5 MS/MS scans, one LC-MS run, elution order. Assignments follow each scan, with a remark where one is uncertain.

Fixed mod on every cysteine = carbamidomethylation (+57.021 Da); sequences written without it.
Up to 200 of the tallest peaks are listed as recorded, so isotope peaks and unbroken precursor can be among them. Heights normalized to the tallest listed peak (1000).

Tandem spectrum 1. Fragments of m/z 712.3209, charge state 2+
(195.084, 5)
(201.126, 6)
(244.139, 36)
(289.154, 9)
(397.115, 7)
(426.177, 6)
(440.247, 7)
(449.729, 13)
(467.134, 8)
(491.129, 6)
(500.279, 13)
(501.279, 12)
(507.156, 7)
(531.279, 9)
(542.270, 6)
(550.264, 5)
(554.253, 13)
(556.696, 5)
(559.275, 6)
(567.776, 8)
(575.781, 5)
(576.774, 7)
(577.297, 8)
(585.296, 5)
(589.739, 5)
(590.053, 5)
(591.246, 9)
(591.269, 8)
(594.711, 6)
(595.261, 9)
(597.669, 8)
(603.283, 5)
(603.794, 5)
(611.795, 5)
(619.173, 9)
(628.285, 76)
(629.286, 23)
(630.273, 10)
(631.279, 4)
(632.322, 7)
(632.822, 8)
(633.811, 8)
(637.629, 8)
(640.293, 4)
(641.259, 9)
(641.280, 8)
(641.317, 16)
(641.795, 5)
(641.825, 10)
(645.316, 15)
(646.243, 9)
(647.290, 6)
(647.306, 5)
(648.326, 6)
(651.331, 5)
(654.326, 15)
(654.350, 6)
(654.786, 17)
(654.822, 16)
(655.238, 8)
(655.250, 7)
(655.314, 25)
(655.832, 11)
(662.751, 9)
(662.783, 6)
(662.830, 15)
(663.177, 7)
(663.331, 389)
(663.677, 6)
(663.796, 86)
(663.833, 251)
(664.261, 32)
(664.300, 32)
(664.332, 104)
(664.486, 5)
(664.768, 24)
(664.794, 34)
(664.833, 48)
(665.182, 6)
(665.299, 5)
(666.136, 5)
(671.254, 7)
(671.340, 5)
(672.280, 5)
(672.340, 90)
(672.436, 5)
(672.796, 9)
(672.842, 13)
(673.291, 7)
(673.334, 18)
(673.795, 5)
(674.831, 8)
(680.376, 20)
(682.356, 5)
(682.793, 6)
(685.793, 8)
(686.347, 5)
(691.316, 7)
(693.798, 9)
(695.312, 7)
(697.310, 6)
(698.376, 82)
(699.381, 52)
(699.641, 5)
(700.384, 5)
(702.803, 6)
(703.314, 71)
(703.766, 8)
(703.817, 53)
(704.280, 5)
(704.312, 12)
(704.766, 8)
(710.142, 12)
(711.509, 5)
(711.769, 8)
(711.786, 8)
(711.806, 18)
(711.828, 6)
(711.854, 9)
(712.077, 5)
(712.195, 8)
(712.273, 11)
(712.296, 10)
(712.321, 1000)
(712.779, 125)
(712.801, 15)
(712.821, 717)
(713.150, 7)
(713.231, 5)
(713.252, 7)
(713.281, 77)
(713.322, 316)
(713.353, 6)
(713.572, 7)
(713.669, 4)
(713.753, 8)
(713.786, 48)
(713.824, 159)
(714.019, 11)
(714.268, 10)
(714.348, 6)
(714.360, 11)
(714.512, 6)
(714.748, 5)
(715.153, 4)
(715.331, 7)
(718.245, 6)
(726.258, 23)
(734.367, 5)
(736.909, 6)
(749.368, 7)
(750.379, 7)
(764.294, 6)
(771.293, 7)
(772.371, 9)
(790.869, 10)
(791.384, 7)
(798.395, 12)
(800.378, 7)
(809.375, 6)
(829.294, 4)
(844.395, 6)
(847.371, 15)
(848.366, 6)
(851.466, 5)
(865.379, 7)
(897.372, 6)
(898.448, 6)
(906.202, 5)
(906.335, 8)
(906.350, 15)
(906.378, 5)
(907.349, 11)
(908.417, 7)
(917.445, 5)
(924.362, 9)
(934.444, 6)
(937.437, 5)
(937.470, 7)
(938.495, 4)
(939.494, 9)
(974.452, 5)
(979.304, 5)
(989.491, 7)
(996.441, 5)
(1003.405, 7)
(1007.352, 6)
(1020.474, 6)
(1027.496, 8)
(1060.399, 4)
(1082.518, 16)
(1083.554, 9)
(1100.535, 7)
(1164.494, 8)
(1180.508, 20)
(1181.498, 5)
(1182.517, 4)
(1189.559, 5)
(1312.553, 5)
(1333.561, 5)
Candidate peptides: {"SRPSMS[Phospho]PTPLDR": "65%", "another sequence or form": "35%"}
Peak annotations:
y(4): 500.279
y(6): 698.376
y(7): 865.379
y(10): 1180.508
b(2): 244.139
b(6): 726.258
b(8): 924.362
y(6)-H2O: 680.376
y(7)-H2O: 847.371
y(8)-H3PO4: 898.448
y(8)-H3PO4²⁺: 449.729
y(10)-H3PO4: 1082.518
b(6)-H3PO4: 628.285
b(8)-H2O: 906.350
b(9)-H2O: 1003.405
precursor-H3PO4²⁺: 663.331
precursor-H2O²⁺: 703.314
precursor²⁺: 712.321
b(6)-H3PO4 isotope: 629.286
precursor-H3PO4²⁺ isotope: 663.833
precursor-H3PO4²⁺ 2nd isotope: 664.332
y(6) isotope: 699.381
y(6) 2nd isotope: 700.384
precursor-H2O²⁺ isotope: 703.817
precursor²⁺ isotope: 712.821
b(8)-H2O isotope: 907.349

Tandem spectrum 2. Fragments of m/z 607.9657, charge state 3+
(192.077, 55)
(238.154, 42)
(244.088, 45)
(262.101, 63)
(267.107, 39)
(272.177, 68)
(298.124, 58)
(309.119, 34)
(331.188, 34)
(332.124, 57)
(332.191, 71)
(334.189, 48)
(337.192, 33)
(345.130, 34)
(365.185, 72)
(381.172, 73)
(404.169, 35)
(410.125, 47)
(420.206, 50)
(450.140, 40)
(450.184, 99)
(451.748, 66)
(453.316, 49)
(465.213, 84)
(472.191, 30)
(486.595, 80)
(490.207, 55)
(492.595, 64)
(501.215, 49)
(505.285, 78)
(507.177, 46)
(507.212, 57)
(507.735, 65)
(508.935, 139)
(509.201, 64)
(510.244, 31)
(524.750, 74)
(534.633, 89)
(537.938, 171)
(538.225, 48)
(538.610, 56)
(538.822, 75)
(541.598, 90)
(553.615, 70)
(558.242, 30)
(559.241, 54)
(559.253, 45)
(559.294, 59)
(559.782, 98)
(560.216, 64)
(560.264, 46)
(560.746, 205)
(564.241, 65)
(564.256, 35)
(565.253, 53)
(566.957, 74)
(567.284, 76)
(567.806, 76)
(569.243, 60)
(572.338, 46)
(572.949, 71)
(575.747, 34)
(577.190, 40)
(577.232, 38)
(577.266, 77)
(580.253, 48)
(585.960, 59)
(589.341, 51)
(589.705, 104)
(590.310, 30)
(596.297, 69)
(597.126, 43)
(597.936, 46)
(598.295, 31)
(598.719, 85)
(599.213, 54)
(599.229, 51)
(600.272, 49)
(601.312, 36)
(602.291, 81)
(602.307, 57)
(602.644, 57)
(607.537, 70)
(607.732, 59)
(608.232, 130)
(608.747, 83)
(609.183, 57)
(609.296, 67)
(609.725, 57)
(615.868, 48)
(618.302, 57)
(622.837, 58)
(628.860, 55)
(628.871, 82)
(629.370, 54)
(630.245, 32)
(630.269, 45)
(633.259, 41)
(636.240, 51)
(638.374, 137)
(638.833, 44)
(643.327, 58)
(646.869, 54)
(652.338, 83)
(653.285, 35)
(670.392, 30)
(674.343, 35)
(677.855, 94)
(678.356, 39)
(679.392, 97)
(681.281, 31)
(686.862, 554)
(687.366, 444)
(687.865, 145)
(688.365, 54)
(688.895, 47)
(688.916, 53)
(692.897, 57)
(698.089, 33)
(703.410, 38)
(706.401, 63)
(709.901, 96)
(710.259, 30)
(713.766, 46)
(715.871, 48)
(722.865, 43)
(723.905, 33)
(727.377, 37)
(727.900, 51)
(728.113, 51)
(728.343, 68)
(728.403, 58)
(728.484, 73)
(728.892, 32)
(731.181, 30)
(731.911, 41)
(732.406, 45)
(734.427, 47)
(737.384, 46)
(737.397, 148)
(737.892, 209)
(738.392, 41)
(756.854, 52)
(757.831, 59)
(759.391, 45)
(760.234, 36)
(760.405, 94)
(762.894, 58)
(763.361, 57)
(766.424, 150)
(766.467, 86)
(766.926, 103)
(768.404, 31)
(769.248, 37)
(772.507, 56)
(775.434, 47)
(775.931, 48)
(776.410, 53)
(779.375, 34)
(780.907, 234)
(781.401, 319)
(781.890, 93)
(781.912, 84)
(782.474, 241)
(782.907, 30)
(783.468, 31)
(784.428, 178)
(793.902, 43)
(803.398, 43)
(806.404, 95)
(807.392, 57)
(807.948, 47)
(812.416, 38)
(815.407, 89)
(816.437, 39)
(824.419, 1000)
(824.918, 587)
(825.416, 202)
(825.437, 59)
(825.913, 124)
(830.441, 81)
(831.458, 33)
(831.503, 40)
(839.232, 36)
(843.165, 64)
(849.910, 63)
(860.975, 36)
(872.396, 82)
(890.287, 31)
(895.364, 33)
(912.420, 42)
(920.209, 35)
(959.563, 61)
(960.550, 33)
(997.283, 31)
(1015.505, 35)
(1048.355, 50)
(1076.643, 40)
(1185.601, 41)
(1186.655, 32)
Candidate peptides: {"SSSSTPTS[Phospho]PKPLLQSPK": "55%", "another sequence or form": "45%"}
Peak annotations:
y(5): 572.338
y(7): 782.474
y(12)²⁺: 686.862
y(13)²⁺: 737.397
y(14)²⁺: 780.907
y(15)²⁺: 824.419
b(3): 262.101
b(5): 450.184
b(11)²⁺: 569.243
y(10)-H3PO4: 1076.643
y(10)-H3PO4²⁺: 538.822
y(11)-H3PO4²⁺: 589.341
y(12)-H2O²⁺: 677.855
y(14)-H3PO4²⁺: 731.911
y(15)-H3PO4²⁺: 775.434
y(15)-H2O²⁺: 815.407
b(3)-H2O: 244.088
b(7)-H2O: 630.269
precursor-NH3³⁺: 602.291
internal-S[Phospho]PKP: 490.207
y(12)-H2O²⁺ isotope: 678.356
y(12)²⁺ isotope: 687.366
y(12)²⁺ 2nd isotope: 687.865
y(12)²⁺ 3rd isotope: 688.365
y(14)-H3PO4²⁺ isotope: 732.406
y(13)²⁺ isotope: 737.892
y(13)²⁺ 2nd isotope: 738.392
y(15)-H3PO4²⁺ isotope: 775.931
y(15)²⁺ isotope: 824.918
y(15)²⁺ 2nd isotope: 825.416
y(15)²⁺ 3rd isotope: 825.913

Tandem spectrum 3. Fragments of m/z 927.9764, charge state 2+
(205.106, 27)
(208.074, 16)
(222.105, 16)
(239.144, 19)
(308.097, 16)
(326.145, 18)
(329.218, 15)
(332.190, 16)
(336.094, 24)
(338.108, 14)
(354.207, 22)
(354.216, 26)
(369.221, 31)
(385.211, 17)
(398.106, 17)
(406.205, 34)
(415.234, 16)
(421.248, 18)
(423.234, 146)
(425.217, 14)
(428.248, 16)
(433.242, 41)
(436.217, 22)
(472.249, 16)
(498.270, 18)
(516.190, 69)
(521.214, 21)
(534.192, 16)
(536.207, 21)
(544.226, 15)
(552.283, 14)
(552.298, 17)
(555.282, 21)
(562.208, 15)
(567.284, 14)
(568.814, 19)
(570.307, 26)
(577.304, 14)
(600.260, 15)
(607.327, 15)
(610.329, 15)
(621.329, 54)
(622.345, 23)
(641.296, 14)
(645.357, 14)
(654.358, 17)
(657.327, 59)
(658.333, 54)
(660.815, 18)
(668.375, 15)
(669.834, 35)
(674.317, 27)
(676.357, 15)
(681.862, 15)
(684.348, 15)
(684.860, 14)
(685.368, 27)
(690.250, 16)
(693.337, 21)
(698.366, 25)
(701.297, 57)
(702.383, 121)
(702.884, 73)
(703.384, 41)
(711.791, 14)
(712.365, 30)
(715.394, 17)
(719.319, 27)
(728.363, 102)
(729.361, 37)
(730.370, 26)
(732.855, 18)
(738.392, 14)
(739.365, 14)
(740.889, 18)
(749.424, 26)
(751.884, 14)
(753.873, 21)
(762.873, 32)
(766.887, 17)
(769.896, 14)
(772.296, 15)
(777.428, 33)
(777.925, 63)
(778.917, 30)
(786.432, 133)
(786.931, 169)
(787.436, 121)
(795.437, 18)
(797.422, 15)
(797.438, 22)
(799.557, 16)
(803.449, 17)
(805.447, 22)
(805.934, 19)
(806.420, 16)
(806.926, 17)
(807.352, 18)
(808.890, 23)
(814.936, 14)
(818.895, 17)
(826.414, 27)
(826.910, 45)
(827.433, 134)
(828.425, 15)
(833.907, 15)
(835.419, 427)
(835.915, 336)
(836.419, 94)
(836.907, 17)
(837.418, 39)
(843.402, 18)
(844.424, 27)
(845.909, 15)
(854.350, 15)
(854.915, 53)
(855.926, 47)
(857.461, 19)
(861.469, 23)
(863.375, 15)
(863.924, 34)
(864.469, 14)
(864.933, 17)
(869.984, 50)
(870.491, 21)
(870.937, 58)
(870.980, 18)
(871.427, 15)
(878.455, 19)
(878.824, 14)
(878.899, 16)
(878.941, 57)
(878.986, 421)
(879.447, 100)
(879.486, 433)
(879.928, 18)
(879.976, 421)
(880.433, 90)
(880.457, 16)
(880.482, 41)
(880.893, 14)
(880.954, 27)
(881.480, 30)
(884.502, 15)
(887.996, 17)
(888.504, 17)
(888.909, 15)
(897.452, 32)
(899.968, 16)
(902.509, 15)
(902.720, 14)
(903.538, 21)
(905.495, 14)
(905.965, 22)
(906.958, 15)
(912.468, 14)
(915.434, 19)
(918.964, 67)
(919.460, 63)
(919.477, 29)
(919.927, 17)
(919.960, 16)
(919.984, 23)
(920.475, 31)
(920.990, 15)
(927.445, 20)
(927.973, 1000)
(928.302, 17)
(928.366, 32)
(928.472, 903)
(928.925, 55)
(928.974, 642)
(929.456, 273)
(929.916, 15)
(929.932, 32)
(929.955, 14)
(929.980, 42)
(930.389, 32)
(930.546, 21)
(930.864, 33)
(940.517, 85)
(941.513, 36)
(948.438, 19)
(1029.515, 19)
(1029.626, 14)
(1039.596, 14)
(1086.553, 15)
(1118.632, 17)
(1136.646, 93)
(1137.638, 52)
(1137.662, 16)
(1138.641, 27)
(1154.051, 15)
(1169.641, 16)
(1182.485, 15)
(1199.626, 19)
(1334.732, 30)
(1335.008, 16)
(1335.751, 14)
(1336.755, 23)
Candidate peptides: {"GKPAS[Phospho]PTPVIVASHTANK": "99%"}
Modified residues: phosphorylation on S5
Peak annotations:
y(3): 332.190
y(4): 433.242
y(5): 570.307
y(6): 657.327
y(7): 728.363
y(8): 827.433
y(9): 940.517
y(10): 1039.596
y(11): 1136.646
y(11)²⁺: 568.814
y(13): 1334.732
y(16)²⁺: 835.419
b(4): 354.216
b(5): 521.214
b(7): 719.319
b(9): 915.434
b(17)²⁺: 854.915
y(4)-H2O: 415.234
y(5)-H2O: 552.298
y(11)-H2O: 1118.632
y(14)-H3PO4²⁺: 702.383
y(16)-H3PO4²⁺: 786.432
y(16)-H2O²⁺: 826.414
y(16)-NH3²⁺: 826.910
b(5)-H3PO4: 423.234
b(6)-H2O: 600.260
b(7)-H3PO4: 621.329
b(7)-H2O: 701.297
b(10)-H3PO4: 930.546
b(11)-H3PO4: 1029.626
b(11)-H2O²⁺: 555.282
b(15)-NH3²⁺: 753.873
b(17)-H3PO4²⁺: 805.934
b(17)-H2O²⁺: 845.909
precursor-H3PO4²⁺: 878.986
precursor-H2O²⁺: 918.964
precursor-NH3²⁺: 919.477
precursor²⁺: 927.973
internal-SHT: 326.145
internal-PAS[Phospho]: 336.094
internal-PAS[Phospho]PT: 534.192
y(14)-H3PO4²⁺ isotope: 702.884
y(14)-H3PO4²⁺ 2nd isotope: 703.384
y(7) isotope: 729.361
y(7) 2nd isotope: 730.370
y(16)-H3PO4²⁺ isotope: 786.931
y(16)-H3PO4²⁺ 2nd isotope: 787.436
y(16)²⁺ isotope: 835.915
y(16)²⁺ 2nd isotope: 836.419
precursor-H3PO4²⁺ isotope: 879.486
precursor-H2O²⁺ isotope: 919.460
precursor-H2O²⁺ 2nd isotope: 919.960
precursor-NH3²⁺ isotope: 919.984
precursor²⁺ isotope: 928.472
precursor²⁺ 2nd isotope: 928.974
y(9) isotope: 941.513

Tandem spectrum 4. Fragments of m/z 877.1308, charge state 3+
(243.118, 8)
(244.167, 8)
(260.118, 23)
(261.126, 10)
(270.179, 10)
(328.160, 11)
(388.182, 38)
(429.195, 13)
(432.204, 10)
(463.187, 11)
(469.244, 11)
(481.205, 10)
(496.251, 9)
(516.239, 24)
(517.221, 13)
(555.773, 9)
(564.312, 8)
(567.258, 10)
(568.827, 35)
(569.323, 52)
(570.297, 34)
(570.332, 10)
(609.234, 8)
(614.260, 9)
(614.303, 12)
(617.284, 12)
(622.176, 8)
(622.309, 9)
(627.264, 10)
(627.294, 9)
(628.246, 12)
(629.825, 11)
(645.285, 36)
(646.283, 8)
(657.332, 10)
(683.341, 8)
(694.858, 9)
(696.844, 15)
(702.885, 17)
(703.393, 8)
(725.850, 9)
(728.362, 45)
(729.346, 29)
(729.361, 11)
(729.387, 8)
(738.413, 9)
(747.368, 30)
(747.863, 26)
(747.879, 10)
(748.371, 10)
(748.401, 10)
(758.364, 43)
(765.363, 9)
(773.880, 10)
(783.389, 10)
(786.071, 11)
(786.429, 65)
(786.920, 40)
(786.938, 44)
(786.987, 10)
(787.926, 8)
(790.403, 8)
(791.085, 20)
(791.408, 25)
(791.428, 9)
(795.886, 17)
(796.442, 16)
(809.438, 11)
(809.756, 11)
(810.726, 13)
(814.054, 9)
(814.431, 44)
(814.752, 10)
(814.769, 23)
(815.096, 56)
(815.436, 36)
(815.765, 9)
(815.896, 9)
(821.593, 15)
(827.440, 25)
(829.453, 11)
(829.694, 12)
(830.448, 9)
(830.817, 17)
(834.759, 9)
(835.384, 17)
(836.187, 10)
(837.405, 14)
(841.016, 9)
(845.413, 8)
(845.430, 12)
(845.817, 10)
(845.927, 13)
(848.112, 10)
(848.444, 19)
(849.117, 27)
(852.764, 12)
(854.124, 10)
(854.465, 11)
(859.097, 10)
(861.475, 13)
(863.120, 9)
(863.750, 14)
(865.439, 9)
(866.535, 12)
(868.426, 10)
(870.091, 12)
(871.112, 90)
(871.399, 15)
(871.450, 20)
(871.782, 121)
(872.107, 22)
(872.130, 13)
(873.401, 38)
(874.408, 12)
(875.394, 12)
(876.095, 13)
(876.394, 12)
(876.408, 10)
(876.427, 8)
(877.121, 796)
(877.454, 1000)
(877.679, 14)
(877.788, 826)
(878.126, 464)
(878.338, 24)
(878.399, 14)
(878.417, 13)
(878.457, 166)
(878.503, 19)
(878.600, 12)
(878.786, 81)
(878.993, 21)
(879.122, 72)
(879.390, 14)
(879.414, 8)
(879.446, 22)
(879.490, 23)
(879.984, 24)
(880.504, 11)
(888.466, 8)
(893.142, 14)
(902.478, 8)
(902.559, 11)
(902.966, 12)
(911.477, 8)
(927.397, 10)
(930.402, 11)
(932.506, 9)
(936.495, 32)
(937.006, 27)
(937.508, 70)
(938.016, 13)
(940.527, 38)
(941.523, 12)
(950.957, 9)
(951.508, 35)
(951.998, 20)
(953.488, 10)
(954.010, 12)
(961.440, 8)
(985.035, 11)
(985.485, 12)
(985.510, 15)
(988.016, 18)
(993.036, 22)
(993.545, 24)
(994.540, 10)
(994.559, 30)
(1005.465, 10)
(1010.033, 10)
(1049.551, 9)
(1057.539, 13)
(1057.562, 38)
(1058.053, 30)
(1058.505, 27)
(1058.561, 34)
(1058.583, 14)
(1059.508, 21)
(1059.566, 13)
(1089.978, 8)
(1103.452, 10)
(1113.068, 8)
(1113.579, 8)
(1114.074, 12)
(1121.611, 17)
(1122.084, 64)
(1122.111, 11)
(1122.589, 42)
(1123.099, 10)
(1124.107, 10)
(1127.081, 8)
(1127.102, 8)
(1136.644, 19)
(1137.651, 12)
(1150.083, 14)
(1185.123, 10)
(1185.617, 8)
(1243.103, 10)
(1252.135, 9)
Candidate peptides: {"STAQQELDGKPAS[Dehydrated]PTPVIVASHTANK": "70%", "STAQQELDGKPASPT[Dehydrated]PVIVASHTANK": "15%", "another sequence or form": "15%"}
Peak annotations for the leading candidate:
y(5): 570.297
y(6): 657.332
y(7): 728.362
y(8): 827.440
y(9): 940.527
y(11): 1136.644
y(11)²⁺: 568.827
y(16)²⁺: 786.429
y(18)²⁺: 878.993
y(19)²⁺: 936.495
y(20)²⁺: 993.036
y(21)²⁺: 1057.562
y(22)²⁺: 1121.611
y(24)³⁺: 814.431
y(25)³⁺: 848.112
b(4): 388.182
b(5): 516.239
b(6): 645.285
b(7): 758.364
b(8): 873.401
b(9): 930.402
b(10): 1058.505
b(14)²⁺: 696.844
b(15)²⁺: 747.368
b(16)²⁺: 795.886
b(17)²⁺: 845.430
b(19)²⁺: 951.508
b(24)²⁺: 1185.123
y(8)-H2O: 809.438
y(15)-NH3²⁺: 729.387
y(22)-NH3²⁺: 1113.068
b(6)-H2O: 627.264
b(6)-NH3: 628.246
precursor-H2O³⁺: 871.112
precursor³⁺: 877.121
internal-AQQ: 328.160
b(6) isotope: 646.283
y(7) isotope: 729.361
b(15)²⁺ isotope: 747.863
b(15)²⁺ 2nd isotope: 748.371
y(24)³⁺ isotope: 814.769
y(24)³⁺ 2nd isotope: 815.096
y(24)³⁺ 3rd isotope: 815.436
b(17)²⁺ isotope: 845.927
y(25)³⁺ isotope: 848.444
precursor-H2O³⁺ isotope: 871.450
b(8) isotope: 874.408
precursor³⁺ isotope: 877.454
precursor³⁺ 2nd isotope: 877.788
precursor³⁺ 3rd isotope: 878.126
y(9) isotope: 941.523
y(20)²⁺ isotope: 993.545
b(10) isotope: 1059.508
y(22)-NH3²⁺ isotope: 1113.579
y(22)-NH3²⁺ 2nd isotope: 1114.074
y(22)²⁺ isotope: 1122.111
y(11) isotope: 1137.651
b(24)²⁺ isotope: 1185.617

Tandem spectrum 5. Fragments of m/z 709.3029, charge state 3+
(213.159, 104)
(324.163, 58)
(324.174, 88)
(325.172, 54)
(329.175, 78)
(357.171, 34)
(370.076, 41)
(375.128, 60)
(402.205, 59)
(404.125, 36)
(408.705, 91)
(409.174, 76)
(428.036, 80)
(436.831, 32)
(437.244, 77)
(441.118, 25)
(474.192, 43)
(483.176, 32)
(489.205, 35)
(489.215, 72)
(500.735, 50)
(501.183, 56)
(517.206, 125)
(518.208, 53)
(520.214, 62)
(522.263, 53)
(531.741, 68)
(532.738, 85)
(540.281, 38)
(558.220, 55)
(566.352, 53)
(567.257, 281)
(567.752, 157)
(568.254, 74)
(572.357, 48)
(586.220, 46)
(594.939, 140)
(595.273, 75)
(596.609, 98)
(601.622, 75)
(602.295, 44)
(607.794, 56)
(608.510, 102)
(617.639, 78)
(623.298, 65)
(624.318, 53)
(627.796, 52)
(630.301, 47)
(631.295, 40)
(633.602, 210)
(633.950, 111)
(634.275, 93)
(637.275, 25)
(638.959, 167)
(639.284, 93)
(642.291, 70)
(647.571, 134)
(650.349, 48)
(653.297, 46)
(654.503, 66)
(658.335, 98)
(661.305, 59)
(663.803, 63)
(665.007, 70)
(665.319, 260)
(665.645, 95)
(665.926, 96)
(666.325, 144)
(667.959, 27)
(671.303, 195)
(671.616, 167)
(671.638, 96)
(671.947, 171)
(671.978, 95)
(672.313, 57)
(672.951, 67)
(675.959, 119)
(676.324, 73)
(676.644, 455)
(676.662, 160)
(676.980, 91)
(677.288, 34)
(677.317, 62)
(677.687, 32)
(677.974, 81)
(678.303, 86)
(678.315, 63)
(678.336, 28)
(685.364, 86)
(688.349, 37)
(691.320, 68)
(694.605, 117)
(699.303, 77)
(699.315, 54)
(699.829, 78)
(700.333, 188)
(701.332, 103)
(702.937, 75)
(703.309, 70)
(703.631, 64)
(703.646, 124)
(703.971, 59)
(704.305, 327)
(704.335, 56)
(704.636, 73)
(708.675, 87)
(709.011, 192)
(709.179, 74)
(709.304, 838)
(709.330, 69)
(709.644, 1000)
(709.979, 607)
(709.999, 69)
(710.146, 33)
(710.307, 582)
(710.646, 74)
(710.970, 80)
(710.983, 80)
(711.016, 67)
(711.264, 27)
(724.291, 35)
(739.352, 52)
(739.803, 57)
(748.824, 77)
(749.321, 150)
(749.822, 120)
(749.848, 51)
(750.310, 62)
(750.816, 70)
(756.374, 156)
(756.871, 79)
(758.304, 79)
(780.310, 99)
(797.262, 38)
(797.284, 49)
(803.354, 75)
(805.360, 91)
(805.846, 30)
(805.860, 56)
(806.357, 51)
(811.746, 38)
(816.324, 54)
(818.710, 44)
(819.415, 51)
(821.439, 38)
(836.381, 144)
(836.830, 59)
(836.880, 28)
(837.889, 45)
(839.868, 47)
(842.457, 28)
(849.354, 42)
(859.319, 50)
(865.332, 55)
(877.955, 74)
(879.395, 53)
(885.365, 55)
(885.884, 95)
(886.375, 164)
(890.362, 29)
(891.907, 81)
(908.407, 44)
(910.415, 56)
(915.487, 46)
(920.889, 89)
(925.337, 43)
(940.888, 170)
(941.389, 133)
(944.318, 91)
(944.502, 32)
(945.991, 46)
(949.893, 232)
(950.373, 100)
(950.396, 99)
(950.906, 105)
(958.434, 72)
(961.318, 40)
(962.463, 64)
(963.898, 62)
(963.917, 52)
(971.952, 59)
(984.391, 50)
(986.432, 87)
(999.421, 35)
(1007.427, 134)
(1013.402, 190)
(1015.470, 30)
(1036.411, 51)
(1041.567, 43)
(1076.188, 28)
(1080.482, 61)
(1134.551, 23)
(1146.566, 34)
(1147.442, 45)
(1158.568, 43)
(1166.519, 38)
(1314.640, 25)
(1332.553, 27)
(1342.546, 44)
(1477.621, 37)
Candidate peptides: {"LNECIS[Phospho]PVANEMNHLPAH": "99%"}
Modified residues: phosphorylation on S6
Peak annotations:
y(3): 324.163
y(4): 437.244
y(6): 688.349
y(9)²⁺: 531.741
y(10)²⁺: 567.257
y(12)²⁺: 665.319
y(13)²⁺: 748.824
y(14)²⁺: 805.360
y(15)²⁺: 885.365
y(16)²⁺: 949.893
y(16)³⁺: 633.602
y(17)³⁺: 671.616
b(3): 357.171
b(4): 517.206
b(6): 797.284
y(11)-H2O²⁺: 607.794
y(13)-H3PO4²⁺: 699.829
y(13)-H2O²⁺: 739.803
y(14)-H3PO4²⁺: 756.374
y(15)-H3PO4²⁺: 836.381
y(16)-H2O²⁺: 940.888
b(6)-H3PO4: 699.315
b(14)-NH3²⁺: 836.830
a(3): 329.175
precursor-H3PO4³⁺: 676.644
precursor-H2O³⁺: 703.309
precursor-NH3³⁺: 703.631
precursor³⁺: 709.304
internal-NEM: 375.128
internal-CIS[Phospho]: 441.118
internal-PVANEM: 642.291
b(4) isotope: 518.208
y(17)³⁺ isotope: 671.947
precursor-H3PO4³⁺ isotope: 676.980
precursor-H3PO4³⁺ 2nd isotope: 677.317
precursor-H2O³⁺ isotope: 703.646
precursor-NH3³⁺ isotope: 703.971
precursor³⁺ isotope: 709.644
precursor³⁺ 2nd isotope: 709.979
precursor³⁺ 3rd isotope: 710.307
y(14)-H3PO4²⁺ isotope: 756.871
y(14)²⁺ isotope: 805.860
y(14)²⁺ 2nd isotope: 806.357
y(15)-H3PO4²⁺ isotope: 836.880
y(16)-H2O²⁺ isotope: 941.389
y(16)²⁺ isotope: 950.396
y(16)²⁺ 2nd isotope: 950.906

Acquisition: The sample was sourced from Homo sapiens. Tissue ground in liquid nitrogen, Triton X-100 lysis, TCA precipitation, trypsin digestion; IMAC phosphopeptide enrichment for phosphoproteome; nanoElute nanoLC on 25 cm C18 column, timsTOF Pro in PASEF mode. Digest: trypsin.